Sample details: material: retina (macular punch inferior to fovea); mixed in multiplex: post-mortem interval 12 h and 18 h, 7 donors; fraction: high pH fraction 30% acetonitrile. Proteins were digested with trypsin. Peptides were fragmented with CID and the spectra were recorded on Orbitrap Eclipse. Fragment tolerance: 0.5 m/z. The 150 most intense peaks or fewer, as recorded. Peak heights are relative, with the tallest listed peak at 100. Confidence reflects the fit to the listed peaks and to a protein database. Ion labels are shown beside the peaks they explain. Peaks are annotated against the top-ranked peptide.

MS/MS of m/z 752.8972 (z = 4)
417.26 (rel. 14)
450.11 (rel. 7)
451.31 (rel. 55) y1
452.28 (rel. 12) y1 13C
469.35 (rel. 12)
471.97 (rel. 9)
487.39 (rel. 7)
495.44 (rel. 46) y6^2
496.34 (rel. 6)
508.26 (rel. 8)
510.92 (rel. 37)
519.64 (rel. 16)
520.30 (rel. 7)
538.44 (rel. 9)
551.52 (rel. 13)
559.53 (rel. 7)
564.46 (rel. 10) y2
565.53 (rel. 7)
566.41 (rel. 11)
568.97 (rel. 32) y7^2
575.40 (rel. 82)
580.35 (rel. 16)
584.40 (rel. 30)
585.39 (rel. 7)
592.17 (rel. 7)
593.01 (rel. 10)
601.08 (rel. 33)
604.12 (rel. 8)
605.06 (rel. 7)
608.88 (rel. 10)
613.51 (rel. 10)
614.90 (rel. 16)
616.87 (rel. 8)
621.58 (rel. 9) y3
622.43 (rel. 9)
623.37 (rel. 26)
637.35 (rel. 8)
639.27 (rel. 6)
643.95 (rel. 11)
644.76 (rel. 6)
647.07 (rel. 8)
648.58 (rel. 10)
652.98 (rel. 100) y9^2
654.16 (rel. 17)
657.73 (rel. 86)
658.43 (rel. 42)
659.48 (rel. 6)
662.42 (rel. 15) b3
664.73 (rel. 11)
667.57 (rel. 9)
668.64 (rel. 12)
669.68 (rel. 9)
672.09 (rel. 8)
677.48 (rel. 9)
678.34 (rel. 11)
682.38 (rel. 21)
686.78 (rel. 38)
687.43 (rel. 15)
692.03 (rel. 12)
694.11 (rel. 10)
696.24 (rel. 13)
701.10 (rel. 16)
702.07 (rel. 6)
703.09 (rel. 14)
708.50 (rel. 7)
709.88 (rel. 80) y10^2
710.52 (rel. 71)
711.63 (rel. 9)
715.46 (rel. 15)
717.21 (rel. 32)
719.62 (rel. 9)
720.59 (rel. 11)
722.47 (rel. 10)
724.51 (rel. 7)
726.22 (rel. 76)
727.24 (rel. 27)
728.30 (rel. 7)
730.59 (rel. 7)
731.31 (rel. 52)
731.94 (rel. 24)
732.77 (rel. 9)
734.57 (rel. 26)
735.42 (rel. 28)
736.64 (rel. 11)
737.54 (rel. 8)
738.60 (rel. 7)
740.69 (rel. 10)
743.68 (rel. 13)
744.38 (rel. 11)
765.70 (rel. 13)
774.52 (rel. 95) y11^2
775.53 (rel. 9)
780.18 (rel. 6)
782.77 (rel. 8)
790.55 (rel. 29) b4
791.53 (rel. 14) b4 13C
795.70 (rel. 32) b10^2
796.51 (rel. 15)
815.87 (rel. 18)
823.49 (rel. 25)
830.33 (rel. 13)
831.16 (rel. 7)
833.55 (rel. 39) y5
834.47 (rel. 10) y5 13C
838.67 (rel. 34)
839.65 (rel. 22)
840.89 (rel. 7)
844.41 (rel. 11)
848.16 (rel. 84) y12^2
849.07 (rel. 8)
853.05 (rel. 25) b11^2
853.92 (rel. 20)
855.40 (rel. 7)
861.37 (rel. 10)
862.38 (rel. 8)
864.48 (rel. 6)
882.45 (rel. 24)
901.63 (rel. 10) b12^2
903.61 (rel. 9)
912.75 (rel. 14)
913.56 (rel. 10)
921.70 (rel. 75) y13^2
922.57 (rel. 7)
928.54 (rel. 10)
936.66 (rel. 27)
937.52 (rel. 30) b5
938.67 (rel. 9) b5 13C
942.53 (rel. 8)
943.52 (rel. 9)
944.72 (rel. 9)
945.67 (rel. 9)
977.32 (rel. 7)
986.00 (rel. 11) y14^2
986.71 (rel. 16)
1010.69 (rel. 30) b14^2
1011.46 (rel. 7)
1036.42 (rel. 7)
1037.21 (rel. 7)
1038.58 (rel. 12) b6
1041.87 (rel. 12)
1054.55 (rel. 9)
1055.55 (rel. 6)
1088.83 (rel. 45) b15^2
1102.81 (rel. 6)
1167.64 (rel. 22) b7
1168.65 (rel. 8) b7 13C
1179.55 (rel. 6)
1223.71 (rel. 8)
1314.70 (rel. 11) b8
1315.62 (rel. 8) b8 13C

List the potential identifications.
- [TMTpro]-DIEQFTEFFENPAFRPDGLK[TMTpro], 0.99